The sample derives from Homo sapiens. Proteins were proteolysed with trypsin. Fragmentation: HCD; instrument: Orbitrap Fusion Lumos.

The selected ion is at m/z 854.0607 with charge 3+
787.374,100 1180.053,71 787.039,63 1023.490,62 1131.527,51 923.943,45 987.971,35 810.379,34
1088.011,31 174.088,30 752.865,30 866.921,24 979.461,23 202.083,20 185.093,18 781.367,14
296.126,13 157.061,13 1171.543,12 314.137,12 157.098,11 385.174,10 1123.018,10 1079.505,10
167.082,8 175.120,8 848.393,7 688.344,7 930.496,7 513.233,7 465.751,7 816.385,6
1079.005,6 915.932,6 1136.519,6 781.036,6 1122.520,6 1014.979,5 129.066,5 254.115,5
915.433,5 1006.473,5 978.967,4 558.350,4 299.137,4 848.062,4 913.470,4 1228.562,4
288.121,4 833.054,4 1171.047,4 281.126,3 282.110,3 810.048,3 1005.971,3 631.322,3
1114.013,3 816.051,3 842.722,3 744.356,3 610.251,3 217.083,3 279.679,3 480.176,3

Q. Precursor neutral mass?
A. First m/z − 1.00728, then × 3: 2559.160 Da.

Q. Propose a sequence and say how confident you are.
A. NSPSEAQNLDENTTEGWENRIR
Certainty: 99%

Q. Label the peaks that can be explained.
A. y1 at 175.120 | y4 at 558.350 | y4^2 at 279.679 | y7 at 930.496 | y7^2 at 465.751 | y10^2 at 631.322 | y11^2 at 688.344 | y12^2 at 752.865 | y13^2 at 810.379 | y14^2 at 866.921 | y15^2 at 923.943 | y16^2 at 987.971 | y17^2 at 1023.490 | y18^2 at 1088.011 | y19^2 at 1131.527 | y20^2 at 1180.053 | y20^3 at 787.039 | y21^3 at 816.051 | b2 at 202.083 | b3 at 299.137 | y7-NH3 at 913.470 | y12-NH3^2 at 744.356 | y15-NH3^2 at 915.433 | y16-H2O^2 at 978.967 | y16-NH3^2 at 979.461 | y17-NH3^2 at 1014.979 | y18-H2O^2 at 1079.005 | y18-NH3^2 at 1079.505 | y19-H2O^2 at 1122.520 | y19-NH3^2 at 1123.018 | y20-H2O^2 at 1171.047 | y20-NH3^2 at 1171.543 | b3-H2O at 281.126 | b3-NH3 at 282.110 | a2 at 174.088 | parent-H2O^3 at 848.062 | parent-NH3^3 at 848.393 | internal-SP-CO at 157.098 | internal-SP-H2O at 167.082 | internal-SP at 185.093 | internal-SE at 217.083 | internal-SEA at 288.121 | internal-PSE-H2O at 296.126 | internal-PSE at 314.137 | internal-PSEA at 385.174 | internal-PSEAQ at 513.233 | y20^3 isotope at 787.374 | y21^3 isotope at 816.385 | y15-NH3^2 isotope at 915.932